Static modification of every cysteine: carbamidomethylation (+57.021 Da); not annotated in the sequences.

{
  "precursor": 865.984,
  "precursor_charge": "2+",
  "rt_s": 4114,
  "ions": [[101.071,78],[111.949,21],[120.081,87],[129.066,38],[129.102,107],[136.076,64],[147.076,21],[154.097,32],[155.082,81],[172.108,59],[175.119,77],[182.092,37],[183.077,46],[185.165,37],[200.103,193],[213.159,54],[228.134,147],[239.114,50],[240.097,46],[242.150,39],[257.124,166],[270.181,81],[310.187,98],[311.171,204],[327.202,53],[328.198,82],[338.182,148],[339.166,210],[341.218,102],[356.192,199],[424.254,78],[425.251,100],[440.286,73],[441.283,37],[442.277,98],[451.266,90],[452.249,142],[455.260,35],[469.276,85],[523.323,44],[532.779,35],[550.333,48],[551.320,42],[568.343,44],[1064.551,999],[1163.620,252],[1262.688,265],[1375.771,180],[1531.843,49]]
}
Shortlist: {"QAGVIVVPGSSFFPGLR": "confident"}
Elemental formula: C81H127N21O21 | Share of listed intensity explained: 83% | Bonds covered: 8 of 16 | Protein match: Aminotransferase (Synpcc7942_2258, Q31KY1) | Residues the ladder does not order: Q1-A2, P8-F13, P14-L16
Annotated peaks:
175.119 y1
442.277 y4
1064.551 y10
532.779 y10++
1163.620 y11
1262.688 y12
1375.771 y13
200.103 b2
257.124 b3
356.192 b4
469.276 b5
568.343 b6
328.198 y3-NH3
425.251 y4-NH3
182.092 b2-H2O
183.077 b2-NH3
239.114 b3-H2O
240.097 b3-NH3
338.182 b4-H2O
339.166 b4-NH3
451.266 b5-H2O
452.249 b5-NH3
550.333 b6-H2O
551.320 b6-NH3
101.071 a1
172.108 a2
441.283 a5
129.066 int AG
155.082 int PG
185.165 int VI-CO
213.159 int VI
228.134 int AGV
270.181 int GVI
341.218 int AGVI
120.081 F immonium

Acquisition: Sample source (organism): Synechococcus elongatus PCC 7942 = FACHB-805. Recorded for this sample: strain: PCC 7942; material: isolated thylakoid membranes; genotype: wild type; medium: BG11; treatment: growth light (40 µmol photons m-2 s-1); time: 14 days. Digestion enzyme: trypsin. MS used: Q Exactive.